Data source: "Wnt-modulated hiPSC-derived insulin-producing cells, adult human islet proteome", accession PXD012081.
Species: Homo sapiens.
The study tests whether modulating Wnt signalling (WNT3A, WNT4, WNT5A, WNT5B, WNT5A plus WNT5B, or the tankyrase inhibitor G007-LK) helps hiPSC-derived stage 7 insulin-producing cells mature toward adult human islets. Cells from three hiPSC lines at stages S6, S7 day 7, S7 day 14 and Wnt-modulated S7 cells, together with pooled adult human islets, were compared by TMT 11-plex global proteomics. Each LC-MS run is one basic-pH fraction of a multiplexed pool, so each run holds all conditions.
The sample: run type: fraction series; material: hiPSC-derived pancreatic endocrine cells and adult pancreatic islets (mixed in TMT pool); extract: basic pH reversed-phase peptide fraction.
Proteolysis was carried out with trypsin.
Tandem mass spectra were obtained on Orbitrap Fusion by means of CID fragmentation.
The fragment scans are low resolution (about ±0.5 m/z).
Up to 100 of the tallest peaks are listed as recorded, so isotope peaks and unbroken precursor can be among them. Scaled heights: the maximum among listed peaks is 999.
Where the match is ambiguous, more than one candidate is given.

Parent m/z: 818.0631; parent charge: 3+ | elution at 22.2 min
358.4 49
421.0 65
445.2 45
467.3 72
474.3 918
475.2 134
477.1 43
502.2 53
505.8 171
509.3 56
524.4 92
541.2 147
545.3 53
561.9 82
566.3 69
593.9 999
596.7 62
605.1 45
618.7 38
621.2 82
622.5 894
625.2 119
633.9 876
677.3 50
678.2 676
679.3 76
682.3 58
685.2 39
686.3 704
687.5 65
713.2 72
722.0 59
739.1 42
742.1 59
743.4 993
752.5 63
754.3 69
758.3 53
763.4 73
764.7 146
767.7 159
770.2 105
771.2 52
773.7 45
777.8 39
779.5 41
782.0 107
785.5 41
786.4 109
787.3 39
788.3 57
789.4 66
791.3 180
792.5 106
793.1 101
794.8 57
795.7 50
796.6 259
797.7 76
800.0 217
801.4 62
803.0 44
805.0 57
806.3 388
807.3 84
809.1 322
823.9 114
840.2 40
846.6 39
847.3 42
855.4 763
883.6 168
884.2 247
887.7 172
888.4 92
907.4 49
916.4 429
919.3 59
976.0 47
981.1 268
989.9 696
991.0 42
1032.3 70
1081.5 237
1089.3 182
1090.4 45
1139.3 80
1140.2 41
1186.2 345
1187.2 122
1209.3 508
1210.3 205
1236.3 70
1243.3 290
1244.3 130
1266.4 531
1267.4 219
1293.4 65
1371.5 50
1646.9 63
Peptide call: [TMT6plex]-GASGP[Oxidation]AGPP[Oxidation]GAQGPP[Oxidation]GLQGM[Oxidation]P[Oxidation]GER, leaning, 70%
Peak annotations:
  593.9 y11(2+)
  743.4 b7
  474.3 y4
  622.5 y12(2+)
  633.9 b13(2+)
  855.4 y17(2+)
  686.3 b6 or y13(2+)
  989.9 b20(2+)
  678.2 y6
  1266.4 b13
  1209.3 b12
  916.4 b19(2+)
  806.3 y7
  1186.2 y11
  1243.3 y12
  981.1 b20-H2O(2+)
  884.2 y18(2+)
  1081.5 b11
  1267.4 b13 isotope
  1210.3 b12 isotope
  1089.3 y10
  887.7 b18(2+)
  505.8 b10(2+)
  767.7 b16(2+)
  541.2 b11(2+)
  475.2 y4 isotope
  1244.3 y12 isotope
  1187.2 y11 isotope
  823.9 b17(2+)
  807.3 y7 isotope
  621.2 y5
  679.3 y6 isotope
  1646.9 b17
  722.0 y14(2+)
  682.3 b14(2+)
  788.3 y7-H2O
  545.3 y10(2+)
  502.2 b4
  1371.5 y13
  976.0 y20(2+)
  445.2 b3
  1090.4 y10 isotope
  840.2 b8